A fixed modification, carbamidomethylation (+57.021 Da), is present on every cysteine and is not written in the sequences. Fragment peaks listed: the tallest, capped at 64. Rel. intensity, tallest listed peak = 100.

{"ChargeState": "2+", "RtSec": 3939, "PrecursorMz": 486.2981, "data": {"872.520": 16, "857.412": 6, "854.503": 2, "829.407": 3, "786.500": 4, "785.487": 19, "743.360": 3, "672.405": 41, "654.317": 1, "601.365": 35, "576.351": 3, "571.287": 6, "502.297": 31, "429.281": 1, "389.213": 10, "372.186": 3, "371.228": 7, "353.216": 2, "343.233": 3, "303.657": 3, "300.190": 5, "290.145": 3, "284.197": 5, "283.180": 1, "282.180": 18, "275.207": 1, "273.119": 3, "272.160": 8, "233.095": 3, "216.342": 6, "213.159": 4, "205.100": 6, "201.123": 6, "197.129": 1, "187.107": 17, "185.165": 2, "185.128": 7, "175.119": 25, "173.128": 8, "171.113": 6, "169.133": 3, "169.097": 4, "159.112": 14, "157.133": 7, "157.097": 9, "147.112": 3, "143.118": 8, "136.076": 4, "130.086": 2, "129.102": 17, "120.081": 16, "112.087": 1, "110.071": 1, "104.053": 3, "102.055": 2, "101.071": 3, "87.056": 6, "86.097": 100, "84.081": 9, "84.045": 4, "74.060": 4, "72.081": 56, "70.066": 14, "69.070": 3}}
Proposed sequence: VSLAVLVDR, 0.99
Theoretical neutral mass: 970.5811 Da
Intensity explained: 76%
Source protein: Bifunctional protein PyrR (pyrR, Q8DUP7)
Residues the ladder does not order: none
Interpreted peaks: imm. V (72.081) | imm. L/I (86.097) | imm. R-NH3 (112.087) | internal AV-CO (143.118) | internal LA-CO (157.133) | a(2) (159.112) | b(2)-H2O (169.097) | internal AV (171.113) | internal SL-CO (173.128) | y(1) (175.119) | internal LA (185.128) | internal VL-CO (185.165) | b(2) (187.107) | internal SL (201.123) | internal VL (213.159) | internal SLA (272.160) | y(2)-NH3 (273.119) | b(3)-H2O (282.180) | internal LAV (284.197) | y(2) (290.145) | b(3) (300.190) | a(4) (343.233) | b(4)-H2O (353.216) | b(4) (371.228) | y(3)-NH3 (372.186) | y(3) (389.213) | y(4) (502.297) | y(5) (601.365) | y(6) (672.405) | y(7) (785.487) | y(8)-H2O (854.503) | y(8) (872.520)

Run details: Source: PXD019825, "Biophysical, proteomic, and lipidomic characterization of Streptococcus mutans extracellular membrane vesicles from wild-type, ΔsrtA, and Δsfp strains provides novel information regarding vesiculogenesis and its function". The sample is from Streptococcus mutans serotype C. Conditions of this sample: material: cytoplasmic membrane; medium: Terleckyj defined medium; genotype: wild type. enzyme=trypsin. Mass spectrometer: Q Exactive HF.